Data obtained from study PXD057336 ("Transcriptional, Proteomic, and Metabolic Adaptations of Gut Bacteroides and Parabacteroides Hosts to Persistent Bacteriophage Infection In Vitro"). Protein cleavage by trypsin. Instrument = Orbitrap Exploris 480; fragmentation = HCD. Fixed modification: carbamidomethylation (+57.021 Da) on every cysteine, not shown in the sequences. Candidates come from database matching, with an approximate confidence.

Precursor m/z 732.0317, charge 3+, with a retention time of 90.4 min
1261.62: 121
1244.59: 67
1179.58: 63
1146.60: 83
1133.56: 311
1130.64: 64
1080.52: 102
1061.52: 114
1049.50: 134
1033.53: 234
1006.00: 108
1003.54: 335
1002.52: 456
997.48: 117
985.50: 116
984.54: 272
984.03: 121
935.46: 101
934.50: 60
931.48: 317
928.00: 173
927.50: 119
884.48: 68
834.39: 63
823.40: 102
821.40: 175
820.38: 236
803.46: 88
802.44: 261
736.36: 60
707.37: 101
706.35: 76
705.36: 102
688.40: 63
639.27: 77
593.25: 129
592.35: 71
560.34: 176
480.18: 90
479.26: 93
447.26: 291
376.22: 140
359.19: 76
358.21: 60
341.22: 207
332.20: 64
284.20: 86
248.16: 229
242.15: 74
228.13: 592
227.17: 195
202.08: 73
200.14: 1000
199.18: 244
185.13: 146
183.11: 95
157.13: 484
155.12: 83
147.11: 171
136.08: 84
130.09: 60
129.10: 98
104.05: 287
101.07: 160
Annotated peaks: imm(Q) 101.07, imm(M) 104.05, y(1)-H2O 129.10, y(1)-NH3 130.09, imm(Y) 136.08, y(1) 147.11, internal LA-CO 157.13, internal LA 185.13, internal II-CO 199.18, a(2) 200.14, internal SN 202.08, internal II 227.17, b(2) 228.13, internal LQ 242.15, y(2) 248.16, b(3) 341.22, y(3)-H2O 358.21, y(3)-NH3 359.19, y(3) 376.22, y(4) 447.26, y(5) 560.34, y(6) 688.40, b(6) 705.36, y(13)-H2O++ 736.36, y(7) 802.44, b(7) 820.38, y(8) 931.48, y(9) 1002.52, a(9) 1033.53, b(9) 1061.52, y(10) 1133.56, y(11)-NH3 1244.59, y(11) 1261.62
ID: NIISNYDLQMAENQLAQTK (99%)
Chemical formula: C93H152N26O33S; Theoretical neutral mass: 2193.0736 Da; Mass error: -0.1 ppm; Intensity explained: 68%; Backbone bonds with an ion: 15 of 18; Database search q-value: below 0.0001; Precursor neutral mass: 2193.073 Da